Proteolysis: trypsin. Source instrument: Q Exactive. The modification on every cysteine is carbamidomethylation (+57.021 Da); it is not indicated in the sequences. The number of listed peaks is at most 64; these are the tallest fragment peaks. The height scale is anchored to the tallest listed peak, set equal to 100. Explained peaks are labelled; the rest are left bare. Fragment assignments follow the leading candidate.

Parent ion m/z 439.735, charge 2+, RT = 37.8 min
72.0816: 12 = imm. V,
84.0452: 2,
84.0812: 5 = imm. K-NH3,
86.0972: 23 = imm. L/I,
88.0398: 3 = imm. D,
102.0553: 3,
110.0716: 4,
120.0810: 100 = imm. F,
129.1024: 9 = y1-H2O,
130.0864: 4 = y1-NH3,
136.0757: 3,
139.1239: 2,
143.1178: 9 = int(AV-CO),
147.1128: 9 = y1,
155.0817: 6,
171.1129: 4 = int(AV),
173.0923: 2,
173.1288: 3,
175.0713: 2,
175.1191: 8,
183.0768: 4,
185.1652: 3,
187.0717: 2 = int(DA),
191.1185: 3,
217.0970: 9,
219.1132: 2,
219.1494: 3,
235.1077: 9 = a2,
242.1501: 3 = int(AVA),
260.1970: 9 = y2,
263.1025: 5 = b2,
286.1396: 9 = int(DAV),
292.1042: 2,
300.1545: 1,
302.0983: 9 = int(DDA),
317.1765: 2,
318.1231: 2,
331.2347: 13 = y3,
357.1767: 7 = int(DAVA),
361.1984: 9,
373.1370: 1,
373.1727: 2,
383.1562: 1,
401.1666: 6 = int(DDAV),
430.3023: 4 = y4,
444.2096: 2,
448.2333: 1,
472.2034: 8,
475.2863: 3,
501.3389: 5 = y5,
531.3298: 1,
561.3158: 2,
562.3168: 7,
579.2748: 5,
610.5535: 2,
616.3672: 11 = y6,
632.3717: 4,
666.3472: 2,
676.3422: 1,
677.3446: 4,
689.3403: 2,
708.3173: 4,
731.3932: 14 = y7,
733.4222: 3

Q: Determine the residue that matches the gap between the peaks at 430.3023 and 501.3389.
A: gap=71.0366; residue=alanine (A); residue mass=71.0371

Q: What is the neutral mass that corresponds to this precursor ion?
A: Taking the proton mass 1.00728 off the m/z and then multiplying by 2 gives 877.455 Da.

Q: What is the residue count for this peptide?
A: Residue count: 8.

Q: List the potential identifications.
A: FDDAVALK - 99%